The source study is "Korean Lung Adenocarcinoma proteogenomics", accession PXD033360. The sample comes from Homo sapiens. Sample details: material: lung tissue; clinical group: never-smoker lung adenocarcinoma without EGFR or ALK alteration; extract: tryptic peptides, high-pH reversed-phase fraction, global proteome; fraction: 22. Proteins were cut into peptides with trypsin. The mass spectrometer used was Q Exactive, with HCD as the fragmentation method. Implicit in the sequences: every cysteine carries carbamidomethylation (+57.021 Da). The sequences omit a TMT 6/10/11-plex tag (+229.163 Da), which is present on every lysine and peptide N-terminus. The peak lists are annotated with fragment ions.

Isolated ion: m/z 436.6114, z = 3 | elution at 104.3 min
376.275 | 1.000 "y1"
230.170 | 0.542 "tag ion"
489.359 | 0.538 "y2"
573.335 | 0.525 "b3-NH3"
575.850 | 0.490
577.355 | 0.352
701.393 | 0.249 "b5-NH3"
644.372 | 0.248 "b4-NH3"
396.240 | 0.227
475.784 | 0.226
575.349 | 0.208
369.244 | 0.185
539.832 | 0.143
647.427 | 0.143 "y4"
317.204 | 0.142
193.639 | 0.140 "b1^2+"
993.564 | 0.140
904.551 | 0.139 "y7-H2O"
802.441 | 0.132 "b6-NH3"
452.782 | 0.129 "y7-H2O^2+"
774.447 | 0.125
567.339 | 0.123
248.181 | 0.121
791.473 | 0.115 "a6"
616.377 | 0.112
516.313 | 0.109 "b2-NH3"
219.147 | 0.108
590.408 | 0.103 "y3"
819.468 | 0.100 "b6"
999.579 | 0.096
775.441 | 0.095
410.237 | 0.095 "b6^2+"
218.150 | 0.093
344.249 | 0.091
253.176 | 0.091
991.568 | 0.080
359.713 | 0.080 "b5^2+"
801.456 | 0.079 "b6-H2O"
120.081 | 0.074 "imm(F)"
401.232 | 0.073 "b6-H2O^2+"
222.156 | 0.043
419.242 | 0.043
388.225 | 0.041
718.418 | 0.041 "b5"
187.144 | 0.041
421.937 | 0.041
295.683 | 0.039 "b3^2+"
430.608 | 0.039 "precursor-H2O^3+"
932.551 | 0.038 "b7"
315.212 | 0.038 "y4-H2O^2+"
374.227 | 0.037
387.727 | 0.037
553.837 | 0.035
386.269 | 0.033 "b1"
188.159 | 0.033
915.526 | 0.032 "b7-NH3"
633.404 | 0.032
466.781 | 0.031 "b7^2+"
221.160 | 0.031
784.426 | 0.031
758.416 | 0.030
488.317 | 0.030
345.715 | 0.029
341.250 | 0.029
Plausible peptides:
- RFGAGTLK	98%
Formula: C54[13C]8H104N14[15N]2O14
Precursor mass error: -0.3 ppm
Explained intensity: 56%
Bond coverage: 6 of 7
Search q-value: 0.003
Organism: Homo sapiens
Residues whose order the peaks leave open: F2-G3